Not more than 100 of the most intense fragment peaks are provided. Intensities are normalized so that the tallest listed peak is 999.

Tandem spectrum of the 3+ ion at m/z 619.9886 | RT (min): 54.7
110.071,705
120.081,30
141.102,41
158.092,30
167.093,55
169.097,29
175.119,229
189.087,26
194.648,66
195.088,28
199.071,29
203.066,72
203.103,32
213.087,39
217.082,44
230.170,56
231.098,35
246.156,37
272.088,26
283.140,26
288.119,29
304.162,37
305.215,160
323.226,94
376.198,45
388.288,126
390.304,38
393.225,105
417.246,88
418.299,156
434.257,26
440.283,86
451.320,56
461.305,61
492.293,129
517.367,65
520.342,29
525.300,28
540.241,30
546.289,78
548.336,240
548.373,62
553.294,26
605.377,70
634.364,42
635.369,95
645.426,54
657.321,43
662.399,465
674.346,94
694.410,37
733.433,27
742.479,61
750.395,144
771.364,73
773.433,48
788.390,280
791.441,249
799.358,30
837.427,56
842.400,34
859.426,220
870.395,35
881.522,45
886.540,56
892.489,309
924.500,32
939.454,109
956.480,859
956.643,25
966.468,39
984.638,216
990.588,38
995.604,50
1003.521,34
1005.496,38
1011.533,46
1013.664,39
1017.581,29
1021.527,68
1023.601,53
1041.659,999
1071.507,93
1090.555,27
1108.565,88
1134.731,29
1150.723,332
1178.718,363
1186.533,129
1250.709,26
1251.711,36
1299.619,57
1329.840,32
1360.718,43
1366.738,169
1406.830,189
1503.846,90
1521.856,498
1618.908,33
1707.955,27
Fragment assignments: {"y6": 662.399, "y8": 892.489, "y7": 791.441, "b2": 548.336, "y1": 175.119, "cleaved tag": 305.215, "b4": 750.395, "y4": 492.293, "y3": 393.225, "b3": 635.369, "y10": 1108.565, "y5": 605.377, "y9": 1021.527, "b5": 837.427, "y7-18": 773.433, "y3-17": 376.198, "b6": 966.468, "y2": 246.156, "y9-18": 1003.521, "Imm-F": 120.081, "y1-17": 158.092, "internal TEG": 288.119, "a2": 520.342, "y10-18": 1090.555}
Best candidate: DK[TMTpro]SDSETEGLVFAR
Chance of being right: 99%
Modifications: a TMTpro tag on K2 | Elemental formula: C73[13C]7H129N19[15N]2O29 | Monoisotopic mass: 1856.9441 Da | Precursor mass error: -0.0 ppm | Species: Rattus norvegicus | Order taken from the database: D1-K2

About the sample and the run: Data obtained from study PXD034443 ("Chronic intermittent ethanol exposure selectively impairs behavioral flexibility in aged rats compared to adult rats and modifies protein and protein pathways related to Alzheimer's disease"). Sampled organism(s): Rattus norvegicus. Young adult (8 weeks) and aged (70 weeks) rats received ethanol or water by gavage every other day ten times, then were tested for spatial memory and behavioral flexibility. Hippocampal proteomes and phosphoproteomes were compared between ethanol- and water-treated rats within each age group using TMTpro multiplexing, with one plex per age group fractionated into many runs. Sample conditions: material: hippocampus; time: young adult (8 weeks old at start); tmt mix: ethanol gavage and water gavage rats; fraction: 11. Enzyme used for proteolysis: trypsin. MS instrument: Q Exactive HF.